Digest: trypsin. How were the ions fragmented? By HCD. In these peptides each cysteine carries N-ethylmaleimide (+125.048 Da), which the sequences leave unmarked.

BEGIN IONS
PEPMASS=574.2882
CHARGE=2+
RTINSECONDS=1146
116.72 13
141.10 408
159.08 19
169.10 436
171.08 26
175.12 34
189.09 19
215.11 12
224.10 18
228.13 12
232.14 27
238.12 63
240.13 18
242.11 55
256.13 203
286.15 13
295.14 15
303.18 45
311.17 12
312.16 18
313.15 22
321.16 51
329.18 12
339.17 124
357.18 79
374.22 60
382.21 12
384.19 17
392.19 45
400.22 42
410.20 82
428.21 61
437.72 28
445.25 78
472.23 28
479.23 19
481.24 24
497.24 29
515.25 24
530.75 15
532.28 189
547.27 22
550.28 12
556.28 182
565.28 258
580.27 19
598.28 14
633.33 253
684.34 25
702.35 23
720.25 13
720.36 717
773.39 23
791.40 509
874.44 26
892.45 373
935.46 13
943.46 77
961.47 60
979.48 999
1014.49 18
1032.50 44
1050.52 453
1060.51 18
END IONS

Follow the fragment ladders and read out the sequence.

The precursor sits at m/z 574.2882 with charge 2+, so the neutral mass is 1146.562 Da.

y series, reading in from the C-terminus, initial value water plus a proton (19.018):
y1 175.12: +156.10 = R
y2 232.14: +57.02 = G
y3 303.18: +71.04 = A
y4 374.22: +71.04 = A
y5 445.25: +71.03 = A
y6 532.28: +87.03 = S
y7 633.33: +101.05 = T
y8 720.36: +87.03 = S
y9 791.40: +71.04 = A
y10 892.45: +101.05 = T
y11 979.48: +87.03 = S
y12 1050.52: +71.04 = A
From the last y ion up to MH+: 97.05 = P

From the N-terminus, the b series, with one proton (1.007) as its origin:
b2 169.10: +168.09 = a gap consistent with A + P
b3 256.13: +87.03 = S
b4 357.18: +101.05 = T
b5 428.21: +71.03 = A
b6 515.25: +87.04 = S

Peptide matched to the spectrum: PASTASTSAAAGR, computed mass 1146.563 Da.

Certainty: very high, 99%
Assigned peaks: 141.10 -> a2; 159.08 -> int(AS); 169.10 -> b2; 171.08 -> int(ST-H2O); 175.12 -> y1; 189.09 -> int(ST); 215.11 -> y2-NH3; 228.13 -> a3; 232.14 -> y2; 238.12 -> b3-H2O; 256.13 -> b3; 286.15 -> y3-NH3; 303.18 -> y3; 329.18 -> a4; 339.17 -> b4-H2O; 357.18 -> b4; 374.22 -> y4; 400.22 -> a5; 410.20 -> b5-H2O; 428.21 -> b5; 437.72 -> y10-H2O(2+); 445.25 -> y5; 481.24 -> y11-H2O(2+); 497.24 -> b6-H2O; 515.25 -> b6; 532.28 -> y6; 565.28 -> precursor-H2O(2+); 598.28 -> b7-H2O; 633.33 -> y7; 702.35 -> y8-H2O; 720.36 -> y8; 773.39 -> y9-H2O; 791.40 -> y9; 874.44 -> y10-H2O; 892.45 -> y10; 961.47 -> y11-H2O; 979.48 -> y11; 1032.50 -> y12-H2O; 1050.52 -> y12